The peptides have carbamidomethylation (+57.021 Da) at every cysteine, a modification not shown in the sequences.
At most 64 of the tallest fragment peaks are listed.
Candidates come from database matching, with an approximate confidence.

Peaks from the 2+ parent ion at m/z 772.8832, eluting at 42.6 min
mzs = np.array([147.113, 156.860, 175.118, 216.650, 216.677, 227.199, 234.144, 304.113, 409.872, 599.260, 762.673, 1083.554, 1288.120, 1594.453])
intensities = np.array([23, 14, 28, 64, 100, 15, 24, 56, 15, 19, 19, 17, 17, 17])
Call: GFQEHIIEVEESK
Confidence in the match: 0.90
Mods: none | Formula: C68H105N17O24 | Theoretical neutral mass: 1543.7518 Da | Mass error: +0.0 ppm | Intensity explained: 20% | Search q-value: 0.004 | Protein's organism: Bos taurus | Neutral mass: 1543.752 Da | Order not shown by the fragments: G1-E4, I6-E11
What each peak is: 147.113 y1, 234.144 y2, 599.260 b5, 1083.554 y9

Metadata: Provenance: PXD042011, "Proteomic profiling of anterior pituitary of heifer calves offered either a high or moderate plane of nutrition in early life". Species: Bos taurus. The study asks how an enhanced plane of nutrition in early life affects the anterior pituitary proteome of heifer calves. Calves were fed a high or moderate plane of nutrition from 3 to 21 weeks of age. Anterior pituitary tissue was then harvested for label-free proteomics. Experimental condition: material: anterior pituitary; time: 21 weeks of age. Digestion protease: trypsin. Precursors were fragmented using HCD; instrument: Q Exactive HF.